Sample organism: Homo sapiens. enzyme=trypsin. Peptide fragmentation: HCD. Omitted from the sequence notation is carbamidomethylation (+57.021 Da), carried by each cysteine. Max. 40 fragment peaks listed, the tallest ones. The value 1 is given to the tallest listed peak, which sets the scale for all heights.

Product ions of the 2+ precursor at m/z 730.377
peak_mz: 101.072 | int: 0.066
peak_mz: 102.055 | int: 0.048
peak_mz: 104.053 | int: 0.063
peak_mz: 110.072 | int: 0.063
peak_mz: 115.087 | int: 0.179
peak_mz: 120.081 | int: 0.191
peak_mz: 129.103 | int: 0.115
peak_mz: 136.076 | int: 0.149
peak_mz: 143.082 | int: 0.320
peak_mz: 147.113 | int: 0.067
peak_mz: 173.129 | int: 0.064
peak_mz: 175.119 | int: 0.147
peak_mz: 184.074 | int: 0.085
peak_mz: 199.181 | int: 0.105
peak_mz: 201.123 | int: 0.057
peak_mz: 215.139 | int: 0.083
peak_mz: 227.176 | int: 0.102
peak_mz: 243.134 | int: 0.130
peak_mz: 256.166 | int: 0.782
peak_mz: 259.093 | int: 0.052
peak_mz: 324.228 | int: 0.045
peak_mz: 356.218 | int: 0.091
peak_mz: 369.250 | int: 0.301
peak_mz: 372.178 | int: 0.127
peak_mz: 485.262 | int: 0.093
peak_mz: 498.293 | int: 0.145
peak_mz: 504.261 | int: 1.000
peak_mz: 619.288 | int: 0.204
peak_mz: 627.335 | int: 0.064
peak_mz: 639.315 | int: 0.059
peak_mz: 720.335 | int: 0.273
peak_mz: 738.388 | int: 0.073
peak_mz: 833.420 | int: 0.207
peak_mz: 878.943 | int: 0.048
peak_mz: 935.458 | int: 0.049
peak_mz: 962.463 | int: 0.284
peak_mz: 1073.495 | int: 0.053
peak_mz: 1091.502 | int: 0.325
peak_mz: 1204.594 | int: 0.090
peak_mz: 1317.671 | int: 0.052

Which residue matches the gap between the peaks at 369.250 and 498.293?
That is a gap of 129.043, so it matches glutamate (E) (residue mass 129.043).

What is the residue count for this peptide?
Residue count: 12.

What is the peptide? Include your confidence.
(+43.01)-VLLEELTDPTMR
Estimated confidence: very high, 99%

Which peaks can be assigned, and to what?
imm. E 102.06, imm. M 104.05, a1 115.09, b1 143.08, y1 175.12, int LL-CO 199.18, int LT 215.14, int LL 227.18, int LE 243.13, b2 256.17, int EE 259.09, int LLE 356.22, b3 369.25, int LEE 372.18, int LLEE 485.26, b4 498.29, y4 504.26, y5 619.29, b5 627.34, y6 720.34, y7 833.42, y8 962.46, y9-H2O 1073.50, y9 1091.50, y10 1204.59, y11 1317.67

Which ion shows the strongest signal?
It is y4 at m/z 504.261: the last 4 residues (PTMR), charge 1+.

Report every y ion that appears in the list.
y1, y4, y5, y6, y7, y8, y9, y10 and y11.

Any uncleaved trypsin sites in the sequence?
There are none.

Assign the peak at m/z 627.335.
The m/z 627.335 peak is b5, meaning the first 5 residues (VLLEE), charge 1+.